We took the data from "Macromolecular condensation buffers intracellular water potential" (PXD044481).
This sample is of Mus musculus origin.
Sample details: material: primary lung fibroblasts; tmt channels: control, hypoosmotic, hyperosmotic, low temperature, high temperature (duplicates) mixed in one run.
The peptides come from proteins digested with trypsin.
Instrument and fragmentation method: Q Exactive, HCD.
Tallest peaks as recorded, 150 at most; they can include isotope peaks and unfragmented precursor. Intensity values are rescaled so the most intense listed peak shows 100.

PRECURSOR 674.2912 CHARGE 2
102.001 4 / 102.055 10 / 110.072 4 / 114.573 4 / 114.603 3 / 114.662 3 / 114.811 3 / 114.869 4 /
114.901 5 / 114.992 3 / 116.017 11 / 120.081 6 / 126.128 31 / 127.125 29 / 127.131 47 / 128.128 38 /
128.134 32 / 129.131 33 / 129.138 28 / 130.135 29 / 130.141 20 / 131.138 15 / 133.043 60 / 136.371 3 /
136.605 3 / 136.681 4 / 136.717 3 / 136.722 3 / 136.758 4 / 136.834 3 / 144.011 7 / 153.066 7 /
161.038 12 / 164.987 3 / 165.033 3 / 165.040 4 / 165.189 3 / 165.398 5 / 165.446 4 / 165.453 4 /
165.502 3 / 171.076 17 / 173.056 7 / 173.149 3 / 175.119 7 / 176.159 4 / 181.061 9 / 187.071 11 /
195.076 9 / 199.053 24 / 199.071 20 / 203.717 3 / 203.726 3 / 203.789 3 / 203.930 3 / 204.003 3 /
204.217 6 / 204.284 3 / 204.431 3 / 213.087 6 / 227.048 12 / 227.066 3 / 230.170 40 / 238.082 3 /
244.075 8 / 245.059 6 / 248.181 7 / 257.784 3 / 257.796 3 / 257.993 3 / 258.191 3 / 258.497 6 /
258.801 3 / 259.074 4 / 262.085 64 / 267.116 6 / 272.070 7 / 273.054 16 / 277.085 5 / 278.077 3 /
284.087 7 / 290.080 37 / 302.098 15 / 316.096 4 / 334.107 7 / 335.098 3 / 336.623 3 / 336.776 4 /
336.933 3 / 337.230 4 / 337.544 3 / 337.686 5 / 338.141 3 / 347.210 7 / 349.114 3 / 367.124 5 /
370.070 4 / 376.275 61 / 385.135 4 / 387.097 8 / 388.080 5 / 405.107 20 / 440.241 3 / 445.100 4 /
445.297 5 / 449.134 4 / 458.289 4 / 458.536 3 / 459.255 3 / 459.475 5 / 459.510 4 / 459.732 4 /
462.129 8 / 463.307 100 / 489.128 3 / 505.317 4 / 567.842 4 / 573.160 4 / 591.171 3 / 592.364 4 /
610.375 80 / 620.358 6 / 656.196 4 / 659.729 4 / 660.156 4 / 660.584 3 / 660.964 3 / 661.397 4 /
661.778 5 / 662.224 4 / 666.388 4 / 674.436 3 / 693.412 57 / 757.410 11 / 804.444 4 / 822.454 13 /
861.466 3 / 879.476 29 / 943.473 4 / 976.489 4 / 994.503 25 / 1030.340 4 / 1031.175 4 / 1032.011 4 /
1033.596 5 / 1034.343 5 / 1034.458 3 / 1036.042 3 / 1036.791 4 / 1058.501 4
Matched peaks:
y1 +K[TMT6plex]: 376.28
y2 +S: 463.31
y3 +F: 610.38
y4 +M[Oxidation]: 757.41
y6 +GE: 943.47
y7 +D: 1058.50
b2 +C[Carbamidomethyl]E: 290.08
b3 +D: 405.11
b4 +G: 462.13
b5 +E: 591.17
y2-H2O: 445.30
y3-H2O: 592.36
y4-CH4SO: 693.41
y5-CH4SO: 822.45
y6-CH4SO: 879.48
y7-CH4SO: 994.50
b2-H2O: 272.07
b3-H2O: 387.10
b5-H2O: 573.16
a1: 133.04
a2: 262.09
int. DG: 173.06
int. GE: 187.07
int. EM[Oxidation]-H2O: 259.07
int. EM[Oxidation]: 277.09
int. EDG-H2O: 284.09
int. EDG: 302.10
int. GEM[Oxidation]-H2O: 316.10
int. GEM[Oxidation]: 334.11
int. DGEM[Oxidation]: 449.13
Imm-E: 102.06
Imm-F: 120.08
whole tag: 230.17
tag reporter: 126.13
tag reporter: 127.13
tag reporter: 127.13
tag reporter: 128.13
tag reporter: 128.13
tag reporter: 129.13
tag reporter: 129.14
tag reporter: 130.14
tag reporter: 130.14
tag reporter: 131.14
Peptide: C[Carbamidomethyl]EDGEM[Oxidation]FSK[TMT6plex] (confident, 99%)
PTMs: carbamidomethylation on C1, oxidation on M6 and a TMT 6/10/11-plex tag on K9
Formula: C52[13C]4H87N12[15N]O21S2
Calculated mass: 1346.5685 Da
Precursor error: -0.5 ppm
Explained intensity: 66%
Bonds covered: 7 of 8
Protein match: CCN family member 1 (Ccn1, P18406)
Taxon: Mus musculus